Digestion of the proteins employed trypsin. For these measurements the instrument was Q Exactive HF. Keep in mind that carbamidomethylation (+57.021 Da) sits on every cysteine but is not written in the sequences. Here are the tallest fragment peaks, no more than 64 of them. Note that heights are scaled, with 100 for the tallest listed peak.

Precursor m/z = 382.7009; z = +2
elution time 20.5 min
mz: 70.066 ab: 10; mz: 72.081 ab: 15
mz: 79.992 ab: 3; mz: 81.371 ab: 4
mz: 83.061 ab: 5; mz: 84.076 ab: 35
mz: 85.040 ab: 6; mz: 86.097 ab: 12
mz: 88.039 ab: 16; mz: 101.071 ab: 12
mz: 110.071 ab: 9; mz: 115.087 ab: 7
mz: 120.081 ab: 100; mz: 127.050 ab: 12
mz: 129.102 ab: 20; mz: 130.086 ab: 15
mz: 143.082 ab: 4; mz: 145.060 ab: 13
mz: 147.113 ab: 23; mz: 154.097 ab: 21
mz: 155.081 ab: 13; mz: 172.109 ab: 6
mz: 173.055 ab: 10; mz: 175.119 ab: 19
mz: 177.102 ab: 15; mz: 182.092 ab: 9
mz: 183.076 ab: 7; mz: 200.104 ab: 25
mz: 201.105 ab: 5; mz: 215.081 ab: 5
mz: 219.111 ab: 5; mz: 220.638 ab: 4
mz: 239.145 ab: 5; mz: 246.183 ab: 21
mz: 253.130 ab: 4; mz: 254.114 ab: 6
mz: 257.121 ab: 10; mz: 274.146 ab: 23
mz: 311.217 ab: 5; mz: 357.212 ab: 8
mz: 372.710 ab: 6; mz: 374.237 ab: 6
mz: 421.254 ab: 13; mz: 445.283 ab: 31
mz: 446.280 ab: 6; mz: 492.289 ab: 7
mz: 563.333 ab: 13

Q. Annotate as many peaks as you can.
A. 147.113 = y1, 246.183 = y2, 374.237 = y3, 445.283 = y4, 173.055 = b2, 129.102 = y1-H2O, 130.086 = y1-NH3, 357.212 = y3-NH3, 88.039 = a1, 145.060 = a2, 172.109 = AQ-CO internal, 200.104 = AQ internal, 219.111 = FA internal, 72.081 = immonium V, 101.071 = immonium Q, 120.081 = immonium F, 201.105 = AQ internal 13C

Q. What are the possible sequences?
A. DGFAQVK (very likely, 95%)

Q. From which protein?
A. SsrA-binding protein (smpB, Q97R56), residues 48 to 54.

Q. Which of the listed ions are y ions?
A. y1, y2, y3 and y4.